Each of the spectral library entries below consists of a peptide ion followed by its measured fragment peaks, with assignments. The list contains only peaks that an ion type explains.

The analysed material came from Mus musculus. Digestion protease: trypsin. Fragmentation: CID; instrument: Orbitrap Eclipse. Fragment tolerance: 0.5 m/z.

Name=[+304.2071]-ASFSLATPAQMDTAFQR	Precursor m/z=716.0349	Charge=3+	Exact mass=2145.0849
#Product m/z  rel. int. (%)  annotation
450.40  68  y3
531.60  76  b8-H2O++
582.76  100  y10++
622.24  33  y5
633.45  39  y11++
737.33  44  y6
738.44  23  y6 13C
753.98  34  b12-H2O++
792.50  18  b5-H2O
804.54  23  b13-H2O++
810.60  38  b5
813.49  50  b13++
839.91  49  b14-H2O++
849.25  48  b14++
868.36  29  y7
881.61  40  b6
982.59  94  b7
983.65  67  b7 13C
986.83  26  b16++
996.69  29  y8
1067.47  24  y9
1068.46  19  y9 13C
1164.53  94  y10
1165.51  67  y10 13C
Posterior probability: 99%

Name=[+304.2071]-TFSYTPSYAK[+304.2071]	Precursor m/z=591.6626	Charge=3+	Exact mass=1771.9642
#Product m/z  rel. int. (%)  annotation
426.39  31  y5-H2O++
435.18  100  y5++
451.31  82  y1
486.02  13  y6++
522.31  82  y2
523.40  28  y2 13C
567.47  6  y7++
626.63  45  b8++
685.42  7  y3
772.54  6  y4
803.32  13  b4
804.42  7  b4 13C
869.58  13  y5
870.78  6  y5 13C
904.37  50  b5
1088.64  6  b7
1089.46  4  b7 13C
Posterior probability: 99%

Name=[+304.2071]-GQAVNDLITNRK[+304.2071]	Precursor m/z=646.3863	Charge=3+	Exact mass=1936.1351
#Product m/z  rel. int. (%)  annotation
445.41  6  b6++
451.34  7  y1
490.33  3  b2
525.00  100  y6++
561.42  7  b3
640.38  6  parent-H2O+++
660.42  9  b4
724.57  6  y10++
744.01  7  b11++
805.47  7  y4-NH3
1048.67  5  y6
1277.77  3  y8
Posterior probability: 99%

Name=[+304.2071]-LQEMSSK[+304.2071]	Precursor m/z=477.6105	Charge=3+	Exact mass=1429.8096
#Product m/z  rel. int. (%)  annotation
403.87  66  b4++
447.33  100  b5++
451.39  53  y1
452.27  20  y1 13C
538.52  58  y2
625.38  42  y3
626.28  16  y3 13C
675.16  44  b3
806.35  18  b4
Posterior probability: 99%

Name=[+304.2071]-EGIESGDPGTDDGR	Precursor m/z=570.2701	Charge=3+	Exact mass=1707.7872
#Product m/z  rel. int. (%)  annotation
350.29  19  y7-H2O++
359.23  100  y7++
416.78  8  y8++
461.97  11  y4
491.13  4  b2
496.90  38  b7++
545.33  12  b8++ or y5-H2O
604.30  12  b3
620.13  4  y6
717.14  49  y7
718.08  11  y7 13C
733.44  22  b4
832.31  10  y8
889.33  9  y9
976.27  6  y10
992.47  35  b7
993.38  10  b7 13C
Posterior probability: 99%